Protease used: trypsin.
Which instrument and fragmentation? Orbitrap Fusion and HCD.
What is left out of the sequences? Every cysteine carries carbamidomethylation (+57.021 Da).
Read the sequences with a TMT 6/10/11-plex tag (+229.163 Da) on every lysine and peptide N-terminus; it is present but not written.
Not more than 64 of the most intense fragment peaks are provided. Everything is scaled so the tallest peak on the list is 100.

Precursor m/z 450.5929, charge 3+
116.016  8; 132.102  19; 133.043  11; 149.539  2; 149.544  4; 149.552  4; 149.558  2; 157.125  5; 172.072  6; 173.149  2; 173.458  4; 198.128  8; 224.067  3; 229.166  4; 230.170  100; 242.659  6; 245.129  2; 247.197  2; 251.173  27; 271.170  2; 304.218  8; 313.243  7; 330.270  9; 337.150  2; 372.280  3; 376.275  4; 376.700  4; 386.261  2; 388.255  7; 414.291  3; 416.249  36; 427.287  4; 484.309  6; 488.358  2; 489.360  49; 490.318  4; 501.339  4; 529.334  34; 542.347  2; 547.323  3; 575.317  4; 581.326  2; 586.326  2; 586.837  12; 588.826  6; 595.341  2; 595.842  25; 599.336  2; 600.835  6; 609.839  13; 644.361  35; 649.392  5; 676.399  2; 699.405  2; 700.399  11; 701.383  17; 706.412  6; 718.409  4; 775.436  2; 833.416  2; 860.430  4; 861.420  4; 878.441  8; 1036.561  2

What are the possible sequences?
- WLDGCKL: very high, 99%

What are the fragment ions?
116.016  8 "?"; 132.102  19 "y(1)+"; 133.043  11 "immonium C(cam)"; 149.539  2 "?"; 149.544  4 "?"; 149.552  4 "?"; 149.558  2 "?"; 157.125  5 "?"; 172.072  6 "?"; 173.149  2 "?"; 173.458  4 "?"; 198.128  8 "?"; 224.067  3 "?"; 229.166  4 "?"; 230.170  100 "cleaved tag"; 242.659  6 "?"; 245.129  2 "?"; 247.197  2 "?"; 251.173  27 "?"; 271.170  2 "?"; 304.218  8 "?"; 313.243  7 "?"; 330.270  9 "?"; 337.150  2 "?"; 372.280  3 "?"; 376.275  4 "?"; 376.700  4 "?"; 386.261  2 "?"; 388.255  7 "a(1)+"; 414.291  3 "?"; 416.249  36 "b(1)+"; 427.287  4 "?"; 484.309  6 "?"; 488.358  2 "?"; 489.360  49 "y(2)+"; 490.318  4 "?"; 501.339  4 "a(2)+"; 529.334  34 "b(2)+"; 542.347  2 "?"; 547.323  3 "?"; 575.317  4 "internal GCK"; 581.326  2 "?"; 586.326  2 "?"; 586.837  12 "?"; 588.826  6 "?"; 595.341  2 "?"; 595.842  25 "?"; 599.336  2 "?"; 600.835  6 "b(6)-H2O++"; 609.839  13 "b(6)++"; 644.361  35 "b(3)+"; 649.392  5 "y(3)+"; 676.399  2 "?"; 699.405  2 "?"; 700.399  11 "?"; 701.383  17 "b(4)+"; 706.412  6 "y(4)+"; 718.409  4 "?"; 775.436  2 "?"; 833.416  2 "a(5)+"; 860.430  4 "?"; 861.420  4 "b(5)+"; 878.441  8 "?"; 1036.561  2 "?"